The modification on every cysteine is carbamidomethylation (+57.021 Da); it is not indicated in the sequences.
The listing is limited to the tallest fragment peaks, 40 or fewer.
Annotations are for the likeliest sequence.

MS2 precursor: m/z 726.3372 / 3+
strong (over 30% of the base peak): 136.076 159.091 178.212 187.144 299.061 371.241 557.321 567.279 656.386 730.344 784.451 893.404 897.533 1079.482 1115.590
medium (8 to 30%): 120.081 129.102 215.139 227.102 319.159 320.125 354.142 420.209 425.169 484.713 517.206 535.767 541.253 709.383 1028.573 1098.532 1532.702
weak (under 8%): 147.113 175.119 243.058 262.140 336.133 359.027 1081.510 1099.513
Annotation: y1 (147.113), y2 (262.140), y3 (319.159), y4 (420.209), y5 (567.279), y6 (730.344), y7 (893.404), y8 (1079.482), y12 (1532.702), b3 (354.142), b4 (517.206), b9 (1098.532), y1-H2O (129.102), b3-H2O (336.133), b8-NH3 2+ (484.713), b9-NH3 (1081.510), b9-NH3 2+ (541.253), int PE (227.102), imm(F) (120.081), imm(Y) (136.076), imm(W) (159.091)
Candidate sequences:
#1 DTHYKPENLWYYFTGDK	99%
Modified residues: none
Calculated mass: 2175.9902 Da
Precursor mass error: -0.2 ppm
Matched intensity: 50%
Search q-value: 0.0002
Measured neutral mass: 2175.990 Da
Residues the ladder does not order: D1-H3, P6-L9

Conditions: Organisms in this study: Spodoptera frugiperda and Trichoplusia ni. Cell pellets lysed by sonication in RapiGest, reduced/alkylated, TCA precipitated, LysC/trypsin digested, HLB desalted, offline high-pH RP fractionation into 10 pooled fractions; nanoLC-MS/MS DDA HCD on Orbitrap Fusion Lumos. Recorded for this sample: strain: High Five; material: cells; extract: tryptic peptides, high pH reversed-phase prefractionated; method: MaxQuant Andromeda peak list, HCD FTMS. Proteins were proteolysed with trypsin. Note that fragments of known charge are reported as if singly charged.